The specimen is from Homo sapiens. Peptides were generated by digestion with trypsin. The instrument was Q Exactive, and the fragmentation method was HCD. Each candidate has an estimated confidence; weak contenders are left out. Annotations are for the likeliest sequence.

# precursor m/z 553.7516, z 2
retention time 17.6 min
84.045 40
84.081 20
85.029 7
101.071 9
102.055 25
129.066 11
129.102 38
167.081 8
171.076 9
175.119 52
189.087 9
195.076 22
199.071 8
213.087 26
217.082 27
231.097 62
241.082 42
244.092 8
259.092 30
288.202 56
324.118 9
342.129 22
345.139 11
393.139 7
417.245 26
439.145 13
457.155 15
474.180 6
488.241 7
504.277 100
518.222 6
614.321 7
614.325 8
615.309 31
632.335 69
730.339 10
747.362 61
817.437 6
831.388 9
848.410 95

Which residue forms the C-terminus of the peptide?
R, that is, arginine.

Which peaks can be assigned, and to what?
y1 +R at 175.119, y2 +I at 288.202, y3 +E at 417.245, y4 +S at 504.277, y5 +Q at 632.335, y6 +D at 747.362, y7 +T at 848.410, b2 +EE at 259.092, y5-H2O at 614.325, y5-NH3 at 615.309, y6-NH3 at 730.339, y7-NH3 at 831.388, b2-H2O at 241.082, b3-H2O at 342.129, b4-H2O at 457.155, a1 at 102.055, a2 at 231.097, internal TD-CO at 189.087, internal TD-H2O at 199.071, internal TD at 217.082, internal DQ at 244.092, internal TDQ at 345.139, internal ETDQ at 474.180, imm. E-H2O at 84.045, imm. Q at 101.071

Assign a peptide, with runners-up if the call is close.
  EETDQSEIR (confident, 99%)

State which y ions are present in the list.
y1, y2, y3, y4, y5, y6 and y7.